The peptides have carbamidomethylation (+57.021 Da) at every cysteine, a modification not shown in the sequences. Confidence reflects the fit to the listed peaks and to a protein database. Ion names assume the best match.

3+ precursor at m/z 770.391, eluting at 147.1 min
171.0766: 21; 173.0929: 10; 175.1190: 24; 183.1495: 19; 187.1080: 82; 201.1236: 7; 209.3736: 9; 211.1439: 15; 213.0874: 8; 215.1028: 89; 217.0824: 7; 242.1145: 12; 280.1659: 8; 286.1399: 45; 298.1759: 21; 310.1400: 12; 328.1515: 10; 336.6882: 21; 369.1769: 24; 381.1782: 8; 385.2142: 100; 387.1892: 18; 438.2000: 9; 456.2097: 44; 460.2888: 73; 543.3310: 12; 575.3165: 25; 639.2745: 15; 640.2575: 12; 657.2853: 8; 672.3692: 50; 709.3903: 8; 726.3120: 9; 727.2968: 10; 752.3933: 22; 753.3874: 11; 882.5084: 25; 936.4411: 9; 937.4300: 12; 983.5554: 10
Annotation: 173.0929: internal-AT, 175.1190: y1, 183.1495: internal-PI-28, 187.1080: a2, 201.1236: internal-IS, 211.1439: internal-PI, 213.0874: internal-PD, 215.1028: b2, 280.1659: internal-SPI-18, 286.1399: b3, 298.1759: internal-SPI, 310.1400: internal-PPD, 328.1515: internal-PTE, 336.6882: y6^2+, 369.1769: b4-18, 381.1782: internal-PPDA, 385.2142: y7^2+, 387.1892: b4, 456.2097: b5-18, 460.2888: y4, 575.3165: y5, 657.2853: internal-PTENNT, 672.3692: y6, 752.3933: y7-17, 882.5084: y8, 983.5554: y9
Candidates:
#1 DVATSPISPTENNTIPPDALTR [0.90]
Modifications: none | Chemical formula: C98H161N27O37 | Calculated mass: 2308.1547 Da | Matched intensity: 83% | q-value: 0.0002 | Protein match: non-specific serine/threonine protein kinase (PAK1, A0ABI8AHK4) | Residues: 215-236 | Taxon: Felis catus | Precursor neutral mass: 2308.151 Da

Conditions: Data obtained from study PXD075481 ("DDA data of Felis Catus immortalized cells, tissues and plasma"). The sample comes from Felis catus. Sample conditions: material: brain tissue; health: healthy. Cleaved with trypsin. Data were collected with HCD fragmentation on Q Exactive HF.